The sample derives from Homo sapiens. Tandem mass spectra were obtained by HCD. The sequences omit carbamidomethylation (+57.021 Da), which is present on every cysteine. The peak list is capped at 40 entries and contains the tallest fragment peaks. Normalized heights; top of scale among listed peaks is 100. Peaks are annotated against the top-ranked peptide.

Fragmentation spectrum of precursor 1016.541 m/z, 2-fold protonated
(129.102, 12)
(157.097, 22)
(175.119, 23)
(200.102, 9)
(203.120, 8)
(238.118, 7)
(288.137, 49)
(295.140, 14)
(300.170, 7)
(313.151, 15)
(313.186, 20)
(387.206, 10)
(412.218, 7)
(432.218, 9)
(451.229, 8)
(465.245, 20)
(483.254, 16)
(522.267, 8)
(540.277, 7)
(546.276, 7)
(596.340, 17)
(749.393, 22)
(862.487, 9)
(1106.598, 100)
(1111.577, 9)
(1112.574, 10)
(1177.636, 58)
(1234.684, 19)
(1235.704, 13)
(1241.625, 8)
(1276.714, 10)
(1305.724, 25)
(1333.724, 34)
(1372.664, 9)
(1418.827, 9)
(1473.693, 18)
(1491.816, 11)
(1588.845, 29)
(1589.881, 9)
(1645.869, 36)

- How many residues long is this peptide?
  Peptide length = 19 residues.

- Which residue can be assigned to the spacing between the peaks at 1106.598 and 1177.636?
  The residue matching the gap of 71.038 is alanine (A), residue mass 71.037.

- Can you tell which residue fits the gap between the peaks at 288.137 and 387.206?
  The separation is 99.069, consistent with valine (V) at residue mass 99.068.

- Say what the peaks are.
  129.10 (a1) | 157.10 (b1) | 175.12 (y1) | 288.14 (b2) | 313.15 (int. GPGT) | 387.21 (b3) | 412.22 (int. PGTGV) | 432.22 (y3) | 483.25 (int. PGTGVA) | 749.39 (y6) | 1106.60 (y9) | 1177.64 (y10) | 1276.71 (y11) | 1333.72 (y12) | 1588.85 (y15) | 1645.87 (y16)

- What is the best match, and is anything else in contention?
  {"(+43.01)-IMVGPGTGVAPFIGFIQER": "99%"}